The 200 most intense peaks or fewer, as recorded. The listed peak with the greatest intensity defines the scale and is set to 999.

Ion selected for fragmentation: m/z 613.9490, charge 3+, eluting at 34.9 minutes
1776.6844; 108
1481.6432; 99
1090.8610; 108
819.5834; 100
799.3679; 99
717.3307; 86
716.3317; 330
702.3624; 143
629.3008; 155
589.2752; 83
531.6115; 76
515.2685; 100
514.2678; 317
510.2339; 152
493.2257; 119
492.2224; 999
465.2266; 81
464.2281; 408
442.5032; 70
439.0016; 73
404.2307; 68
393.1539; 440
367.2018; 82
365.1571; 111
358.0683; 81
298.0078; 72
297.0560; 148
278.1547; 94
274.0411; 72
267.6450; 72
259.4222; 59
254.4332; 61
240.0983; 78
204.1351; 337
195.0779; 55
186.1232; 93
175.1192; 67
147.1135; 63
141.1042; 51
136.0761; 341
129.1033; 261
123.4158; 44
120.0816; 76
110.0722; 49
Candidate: EGSHVPLEQM(ox)SDFYGK 0.90
Modifications: oxidation on M10
Elemental formula: C80H118N20O28S
Precursor mass error: +5.8 ppm
Matched intensity: 66%
Protein: 5'-nucleotidase domain-containing protein 3 (NT5DC3, Q86UY8)
Position in protein: 190-205
Taxon: Homo sapiens
Precursor neutral mass: 1838.825 Da
Order not shown by the fragments: E1-V5, P6-M10
Peak annotations: 110.07 -> imm H, 120.08 -> imm F, 129.10 -> y(1)-H2O, 136.08 -> imm Y, 147.11 -> y(1), 186.12 -> y(2)-H2O, 204.14 -> y(2), 367.20 -> y(3), 393.15 -> b(4)-H2O, 492.22 -> b(5)-H2O, 493.23 -> b(5)-H2O M+1, 510.23 -> b(5), 514.27 -> y(4), 515.27 -> y(4) M+1, 589.28 -> b(6)-H2O, 629.30 -> y(5), 702.36 -> b(7)-H2O, 716.33 -> y(6), 717.33 -> y(6) M+1, 799.37 -> y(7)-CH4SO

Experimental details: The analysed material came from Homo sapiens. Note that fragmentation was by HCD.